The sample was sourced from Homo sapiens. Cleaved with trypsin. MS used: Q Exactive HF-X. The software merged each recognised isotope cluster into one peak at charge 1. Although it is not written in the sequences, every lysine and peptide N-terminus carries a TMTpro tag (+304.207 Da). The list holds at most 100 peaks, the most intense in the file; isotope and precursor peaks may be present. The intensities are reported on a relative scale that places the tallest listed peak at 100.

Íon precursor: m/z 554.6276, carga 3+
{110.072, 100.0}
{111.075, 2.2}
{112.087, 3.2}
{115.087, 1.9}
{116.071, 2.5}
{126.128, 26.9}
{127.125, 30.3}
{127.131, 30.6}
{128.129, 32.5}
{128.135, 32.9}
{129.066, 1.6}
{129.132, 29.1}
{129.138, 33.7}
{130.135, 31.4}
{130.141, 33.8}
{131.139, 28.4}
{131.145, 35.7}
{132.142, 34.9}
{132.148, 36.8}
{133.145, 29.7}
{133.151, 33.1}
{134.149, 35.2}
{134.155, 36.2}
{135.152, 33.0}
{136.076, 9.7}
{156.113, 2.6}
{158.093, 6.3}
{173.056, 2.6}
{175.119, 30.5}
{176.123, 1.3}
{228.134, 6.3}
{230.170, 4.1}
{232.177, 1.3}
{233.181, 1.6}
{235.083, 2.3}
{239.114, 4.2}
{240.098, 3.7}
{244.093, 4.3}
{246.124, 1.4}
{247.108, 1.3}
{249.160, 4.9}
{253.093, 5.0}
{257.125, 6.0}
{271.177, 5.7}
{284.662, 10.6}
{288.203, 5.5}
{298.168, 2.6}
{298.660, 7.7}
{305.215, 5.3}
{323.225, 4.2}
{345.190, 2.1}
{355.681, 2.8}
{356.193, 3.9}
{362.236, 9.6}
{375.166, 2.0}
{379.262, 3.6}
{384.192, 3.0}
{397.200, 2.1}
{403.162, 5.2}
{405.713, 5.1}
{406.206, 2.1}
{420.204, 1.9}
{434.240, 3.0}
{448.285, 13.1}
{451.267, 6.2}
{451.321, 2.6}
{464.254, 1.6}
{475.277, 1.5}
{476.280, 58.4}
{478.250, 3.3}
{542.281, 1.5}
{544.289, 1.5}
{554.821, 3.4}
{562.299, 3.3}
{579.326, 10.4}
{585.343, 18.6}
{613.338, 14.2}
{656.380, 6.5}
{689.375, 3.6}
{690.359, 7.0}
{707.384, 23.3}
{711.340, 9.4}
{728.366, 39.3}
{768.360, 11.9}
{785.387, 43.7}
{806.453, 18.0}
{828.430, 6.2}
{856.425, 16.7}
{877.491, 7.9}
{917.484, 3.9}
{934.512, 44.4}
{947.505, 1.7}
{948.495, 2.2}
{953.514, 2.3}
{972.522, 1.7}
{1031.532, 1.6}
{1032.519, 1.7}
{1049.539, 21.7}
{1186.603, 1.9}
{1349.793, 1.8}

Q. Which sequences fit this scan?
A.
1. GNHDGAVQQYIR (99%)

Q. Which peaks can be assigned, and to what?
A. 110.072 [H immonium] | 111.075 [H immonium M+1] | 112.087 [R-NH3 immonium] | 126.128 [reporter] | 127.125 [reporter] | 127.131 [reporter] | 128.129 [reporter] | 128.135 [reporter] | 129.066 [GA internal] | 129.132 [reporter] | 129.138 [reporter] | 130.135 [reporter] | 130.141 [reporter] | 131.139 [reporter] | 131.145 [reporter] | 132.142 [reporter] | 132.148 [reporter] | 133.145 [reporter] | 133.151 [reporter] | 134.149 [reporter] | 134.155 [reporter] | 135.152 [reporter] | 136.076 [Y immonium] | 158.093 [y1-NH3] | 173.056 [DG internal] | 175.119 [y1] | 176.123 [y1 M+1] | 228.134 [VQ internal] | 244.093 [DGA internal] | 253.093 [HD internal] | 257.125 [QQ internal] | 271.177 [y2-NH3] | 288.203 [y2] | 298.168 [b3-H2O²⁺] | 298.660 [b3-NH3²⁺] | 305.215 [cleaved tag] | 355.681 [b4-H2O²⁺] | 356.193 [VQQ internal] | 362.236 [b1] | 384.192 [b5-H2O²⁺] | 420.204 [b6-NH3²⁺] | 434.240 [y3-NH3] | 448.285 [a2] | 451.267 [y3] | 476.280 [b2] | 478.250 [b7²⁺] | 542.281 [b8²⁺] | 562.299 [y4-NH3] | 579.326 [y4] | 585.343 [a3] | 613.338 [b3] | 690.359 [y5-NH3] | 707.384 [y5] | 711.340 [b4-NH3] | 728.366 [b4] | 768.360 [b5-NH3] | 785.387 [b5] | 806.453 [y6] | 828.430 [a6] | 856.425 [b6] | 877.491 [y7] | 917.484 [y8-NH3] | 934.512 [y8] | 1031.532 [y9-H2O] | 1032.519 [y9-NH3] | 1049.539 [y9] | 1186.603 [y10]

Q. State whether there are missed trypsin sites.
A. The peptide contains none.